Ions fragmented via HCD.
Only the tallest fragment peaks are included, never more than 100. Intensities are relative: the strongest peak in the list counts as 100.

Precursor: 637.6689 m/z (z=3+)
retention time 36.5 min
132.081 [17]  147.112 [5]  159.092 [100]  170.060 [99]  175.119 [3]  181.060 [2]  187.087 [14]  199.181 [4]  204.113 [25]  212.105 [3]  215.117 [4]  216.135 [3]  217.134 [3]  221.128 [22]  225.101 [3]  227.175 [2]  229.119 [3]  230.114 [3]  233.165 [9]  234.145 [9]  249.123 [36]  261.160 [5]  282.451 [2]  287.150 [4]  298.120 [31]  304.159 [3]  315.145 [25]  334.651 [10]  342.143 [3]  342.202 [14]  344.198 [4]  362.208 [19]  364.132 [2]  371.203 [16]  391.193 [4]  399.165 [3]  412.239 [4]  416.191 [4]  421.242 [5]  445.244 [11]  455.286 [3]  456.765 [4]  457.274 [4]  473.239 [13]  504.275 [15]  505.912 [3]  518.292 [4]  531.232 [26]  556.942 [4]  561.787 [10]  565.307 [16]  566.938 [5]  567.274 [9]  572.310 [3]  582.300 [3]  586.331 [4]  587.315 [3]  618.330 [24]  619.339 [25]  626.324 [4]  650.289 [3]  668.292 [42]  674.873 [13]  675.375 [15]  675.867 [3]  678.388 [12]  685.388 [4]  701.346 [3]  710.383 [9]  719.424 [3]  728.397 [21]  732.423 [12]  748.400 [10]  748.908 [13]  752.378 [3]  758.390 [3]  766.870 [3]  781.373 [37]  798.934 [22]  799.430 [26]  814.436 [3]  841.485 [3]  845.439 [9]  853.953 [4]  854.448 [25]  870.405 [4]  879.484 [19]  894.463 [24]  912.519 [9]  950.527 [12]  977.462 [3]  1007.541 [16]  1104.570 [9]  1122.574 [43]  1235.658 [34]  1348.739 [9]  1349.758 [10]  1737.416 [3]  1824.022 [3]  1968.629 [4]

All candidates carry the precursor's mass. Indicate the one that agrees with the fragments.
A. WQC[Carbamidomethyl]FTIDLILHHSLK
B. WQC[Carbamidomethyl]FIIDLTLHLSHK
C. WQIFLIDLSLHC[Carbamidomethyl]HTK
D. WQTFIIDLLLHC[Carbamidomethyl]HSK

The peptide is WQTFIIDLLLHC[Carbamidomethyl]HSK (D).

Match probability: 99%
Labelled peaks:
m/z 147.112: y1
m/z 159.092: imm W
m/z 199.181: internal-II-CO
m/z 216.135: y2-H2O
m/z 221.128: internal-TF-CO
m/z 227.175: internal-II
m/z 229.119: internal-ID
m/z 230.114: internal-QT
m/z 233.165: internal-FI-CO
m/z 234.145: y2
m/z 249.123: internal-TF
m/z 261.160: internal-FI
m/z 287.150: a2
m/z 298.120: b2-NH3
m/z 315.145: b2
m/z 334.651: y5++
m/z 342.202: internal-IID
m/z 344.198: internal-TFI-H2O
m/z 362.208: internal-TFI
m/z 371.203: y3
m/z 391.193: y6++
m/z 399.165: b3-NH3
m/z 416.191: b3
m/z 455.286: internal-IIDL
m/z 504.275: y8++
m/z 531.232: y4
m/z 561.787: y9++
m/z 618.330: y10++
m/z 650.289: y5-H2O
m/z 668.292: y5
m/z 674.873: y11++
m/z 675.375: y11++ isotope
m/z 748.400: y12++
m/z 748.908: y12++ isotope
m/z 781.373: y6
m/z 798.934: y13++
m/z 799.430: y13++ isotope
m/z 853.953: y14-H2O++
m/z 854.448: y14-NH3++
m/z 894.463: y7
m/z 1007.541: y8
m/z 1104.570: y9-H2O
m/z 1122.574: y9
m/z 1235.658: y10
m/z 1348.739: y11